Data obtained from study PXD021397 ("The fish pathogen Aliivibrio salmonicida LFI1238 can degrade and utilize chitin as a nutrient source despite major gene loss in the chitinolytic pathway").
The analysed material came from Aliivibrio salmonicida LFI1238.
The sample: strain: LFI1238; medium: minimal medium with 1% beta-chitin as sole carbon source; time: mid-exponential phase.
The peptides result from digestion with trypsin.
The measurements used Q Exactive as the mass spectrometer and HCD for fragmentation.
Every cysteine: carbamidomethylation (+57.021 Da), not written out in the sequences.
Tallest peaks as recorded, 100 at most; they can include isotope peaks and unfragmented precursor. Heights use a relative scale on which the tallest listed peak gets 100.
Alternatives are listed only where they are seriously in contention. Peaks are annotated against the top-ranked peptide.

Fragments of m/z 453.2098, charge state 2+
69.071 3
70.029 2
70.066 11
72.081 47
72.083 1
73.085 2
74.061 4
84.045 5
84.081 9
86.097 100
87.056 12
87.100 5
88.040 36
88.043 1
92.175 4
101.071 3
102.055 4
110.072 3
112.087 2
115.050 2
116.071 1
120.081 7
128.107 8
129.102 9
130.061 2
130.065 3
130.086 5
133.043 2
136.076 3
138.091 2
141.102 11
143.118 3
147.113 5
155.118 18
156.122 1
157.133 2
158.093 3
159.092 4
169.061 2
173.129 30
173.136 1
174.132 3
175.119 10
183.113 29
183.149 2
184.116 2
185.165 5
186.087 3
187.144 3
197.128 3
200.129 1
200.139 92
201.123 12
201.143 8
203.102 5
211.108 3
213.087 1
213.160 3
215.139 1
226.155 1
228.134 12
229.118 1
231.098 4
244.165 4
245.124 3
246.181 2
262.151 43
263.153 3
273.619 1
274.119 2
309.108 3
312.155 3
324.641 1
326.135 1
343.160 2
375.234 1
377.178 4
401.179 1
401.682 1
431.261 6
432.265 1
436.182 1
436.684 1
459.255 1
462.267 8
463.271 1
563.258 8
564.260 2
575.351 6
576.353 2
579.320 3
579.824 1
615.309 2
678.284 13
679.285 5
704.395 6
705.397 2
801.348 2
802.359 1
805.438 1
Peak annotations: y1 +R (175.119), y2 +S (262.151), y3 +D (377.178), y4 +W (563.258), y5 +D (678.284), b2 +NI (228.134), b3 +D (343.160), y1-NH3 (158.093), y2-NH3 (245.124), y4-NH3²⁺ (273.619), b2-NH3 (211.108), b3-NH3 (326.135), a1 (87.056), a2 (200.139), internal ID (229.118), L/I immonium (86.097), D immonium (88.040), R-NH3 immonium (112.087), W immonium (159.092), L/I immonium M+1 (87.100), a2 M+1 (201.143), y2 M+1 (263.153), y4 M+1 (564.260), y5 M+1 (679.285)
Proposed sequence: NIDWDSR
Probability: 99%
Could also be: n/a
Formula: C38H56N12O14; Calculated monoisotopic mass: 904.4039 Da; Error: +1.3 ppm; Intensity explained: 51%; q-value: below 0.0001; Observed mass: 904.405 Da; Residues the ladder does not order: N1-I2
Likely also present: VTELSLSR, charge 2, m/z 452.76; its peaks: b2 (201.123), y3 (375.234), y4 (462.267), y5 (575.351), y6 (704.395), y7 (805.438)